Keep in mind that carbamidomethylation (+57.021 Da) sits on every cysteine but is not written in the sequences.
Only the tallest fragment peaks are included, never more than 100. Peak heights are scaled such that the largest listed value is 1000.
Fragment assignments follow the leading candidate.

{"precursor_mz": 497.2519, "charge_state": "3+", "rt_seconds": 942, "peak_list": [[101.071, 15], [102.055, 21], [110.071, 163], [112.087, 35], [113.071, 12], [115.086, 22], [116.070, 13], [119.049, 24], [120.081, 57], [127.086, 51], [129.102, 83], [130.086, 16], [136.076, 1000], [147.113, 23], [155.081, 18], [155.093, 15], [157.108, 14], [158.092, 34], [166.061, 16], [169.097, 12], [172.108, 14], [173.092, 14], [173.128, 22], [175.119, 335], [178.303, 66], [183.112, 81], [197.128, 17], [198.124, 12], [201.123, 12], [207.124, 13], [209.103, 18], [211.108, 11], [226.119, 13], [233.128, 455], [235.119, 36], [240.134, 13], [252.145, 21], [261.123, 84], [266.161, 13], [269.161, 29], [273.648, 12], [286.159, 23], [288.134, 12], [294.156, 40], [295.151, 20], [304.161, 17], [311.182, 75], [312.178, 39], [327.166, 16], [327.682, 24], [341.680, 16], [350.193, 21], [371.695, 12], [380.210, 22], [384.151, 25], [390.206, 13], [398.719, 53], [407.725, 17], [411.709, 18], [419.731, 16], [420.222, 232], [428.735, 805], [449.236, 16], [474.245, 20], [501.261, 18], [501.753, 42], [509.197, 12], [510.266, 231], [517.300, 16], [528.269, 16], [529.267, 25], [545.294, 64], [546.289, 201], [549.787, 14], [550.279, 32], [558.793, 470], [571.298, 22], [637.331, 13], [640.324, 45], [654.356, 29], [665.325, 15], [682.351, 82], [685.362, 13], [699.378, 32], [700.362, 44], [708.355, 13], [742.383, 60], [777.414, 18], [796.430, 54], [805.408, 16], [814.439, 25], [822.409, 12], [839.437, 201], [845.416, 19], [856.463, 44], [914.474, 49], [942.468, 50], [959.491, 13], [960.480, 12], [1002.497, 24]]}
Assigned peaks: [(101.071, "Q immonium"), (110.071, "H immonium"), (112.087, "R-NH3 immonium"), (127.086, "internal-PG-CO"), (136.076, "Y immonium"), (155.081, "internal-PG"), (157.108, "y(1)-H2O"), (158.092, "y(1)-NH3"), (175.119, "y(1)"), (183.112, "a(2)"), (207.124, "internal-PH-CO"), (211.108, "b(2)"), (233.128, "internal-YP-CO"), (235.119, "internal-PH"), (261.123, "internal-YP"), (273.648, "y(4) 2+"), (295.151, "y(2)-NH3"), (311.182, "internal-PGR"), (312.178, "y(2)"), (371.695, "y(6)-NH3 2+"), (380.210, "y(6) 2+"), (420.222, "y(7)-NH3 2+"), (428.735, "y(7) 2+"), (449.236, "y(3)"), (474.245, "internal-YPGR"), (501.753, "y(8)-NH3 2+"), (510.266, "y(8) 2+"), (529.267, "y(4)-NH3"), (545.294, "internal-PGRPH"), (546.289, "y(4)"), (550.279, "y(9)-NH3 2+"), (558.793, "y(9) 2+"), (571.298, "internal-PYPGR"), (640.324, "y(10) 2+"), (682.351, "internal-PGRPHH"), (685.362, "y(5)-NH3"), (742.383, "y(6)-NH3"), (839.437, "y(7)-NH3"), (856.463, "y(7)"), (1002.497, "y(8)-NH3")]
Best hit: (-17.03)-QVYPYPGRPHHR
Probability correct: 0.99
Other candidates: -
Modified residues: cyclisation to pyroglutamate on the N-terminus | Chemical formula: C69H96N22O16 | Monoisotopic mass: 1488.7375 Da | Precursor mass error: -2.4 ppm | Bonds covered: 9 of 11 | Precursor neutral mass: 1488.734 Da | Order taken from the database: Q1-V2, G7-R8

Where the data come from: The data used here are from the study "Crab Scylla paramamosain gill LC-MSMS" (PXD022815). The analysed material came from Scylla paramamosain. The digesting enzyme was trypsin. The mass spectrometer used was Orbitrap Fusion Lumos, with HCD as the fragmentation method.